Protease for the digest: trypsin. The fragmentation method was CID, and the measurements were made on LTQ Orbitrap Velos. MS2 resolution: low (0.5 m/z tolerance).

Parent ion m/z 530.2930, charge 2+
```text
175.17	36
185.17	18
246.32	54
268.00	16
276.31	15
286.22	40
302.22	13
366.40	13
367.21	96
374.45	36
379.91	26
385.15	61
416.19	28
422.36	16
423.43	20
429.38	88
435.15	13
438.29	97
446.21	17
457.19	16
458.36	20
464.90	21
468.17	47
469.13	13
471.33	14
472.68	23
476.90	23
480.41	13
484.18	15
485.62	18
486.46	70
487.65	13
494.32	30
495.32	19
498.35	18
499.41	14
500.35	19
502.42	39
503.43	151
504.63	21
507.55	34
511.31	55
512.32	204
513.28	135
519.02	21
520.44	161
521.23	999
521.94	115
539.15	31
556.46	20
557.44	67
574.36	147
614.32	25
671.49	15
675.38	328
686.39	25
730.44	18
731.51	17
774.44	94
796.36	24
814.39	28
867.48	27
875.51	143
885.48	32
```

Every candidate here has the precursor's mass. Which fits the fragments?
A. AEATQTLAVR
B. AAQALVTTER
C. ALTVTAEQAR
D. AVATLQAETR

Answer: C (ALTVTAEQAR). Matched ions (b and y): 4 for A, 3 for B, 18 for C and 5 for D.

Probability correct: 99%
Explained peaks: {"521.23": "p-H2O^2+", "675.38": "y6", "503.43": "y4", "574.36": "y5", "875.51": "y8", "438.29": "y8^2+", "367.21": "b4-H2O", "774.44": "y7", "429.38": "y8-H2O^2+", "557.44": "b6", "385.15": "b4", "246.32": "y2", "286.22": "b3", "175.17": "y1", "885.48": "b9", "814.39": "b8", "867.48": "b9-H2O", "686.39": "b7", "504.63": "y4 isotope", "458.36": "a5"}